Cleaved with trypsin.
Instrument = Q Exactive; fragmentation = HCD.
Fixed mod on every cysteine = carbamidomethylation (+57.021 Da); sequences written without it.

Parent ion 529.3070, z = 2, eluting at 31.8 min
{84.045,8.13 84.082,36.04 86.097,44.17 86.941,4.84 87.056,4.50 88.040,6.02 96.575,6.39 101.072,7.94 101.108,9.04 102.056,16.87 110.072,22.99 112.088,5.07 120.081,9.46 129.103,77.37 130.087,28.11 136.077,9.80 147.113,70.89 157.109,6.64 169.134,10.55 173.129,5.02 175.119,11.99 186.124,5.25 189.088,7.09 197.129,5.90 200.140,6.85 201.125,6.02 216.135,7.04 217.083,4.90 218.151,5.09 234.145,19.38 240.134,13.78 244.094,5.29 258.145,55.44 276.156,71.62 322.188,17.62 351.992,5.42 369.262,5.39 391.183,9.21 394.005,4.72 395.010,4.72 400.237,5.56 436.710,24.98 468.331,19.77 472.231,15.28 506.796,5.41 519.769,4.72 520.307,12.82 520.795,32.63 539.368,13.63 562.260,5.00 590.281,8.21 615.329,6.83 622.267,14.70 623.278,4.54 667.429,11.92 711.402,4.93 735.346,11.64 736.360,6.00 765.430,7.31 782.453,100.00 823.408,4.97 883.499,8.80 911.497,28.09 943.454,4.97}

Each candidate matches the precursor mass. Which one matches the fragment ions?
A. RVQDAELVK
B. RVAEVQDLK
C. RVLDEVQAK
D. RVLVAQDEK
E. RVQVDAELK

Answer: D, RVLVAQDEK.

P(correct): 99%
Matched peaks:
782.453,b7+
129.103,y1-H2O+
276.156,y2+
147.113,y1+
258.145,y2-H2O+
86.097,immonium L/I
84.082,immonium K-NH3
520.795,precursor-NH3++
130.087,y1-NH3+
911.497,b8+
468.331,b4+
102.056,immonium E
539.368,b5+
667.429,b6+
391.183,y3+
101.108,immonium K
883.499,a8+
590.281,y5+
84.045,immonium E-H2O
101.072,immonium Q
765.430,b7-NH3+
88.040,immonium D
369.262,b3+
244.094,internal QD
112.088,immonium R-NH3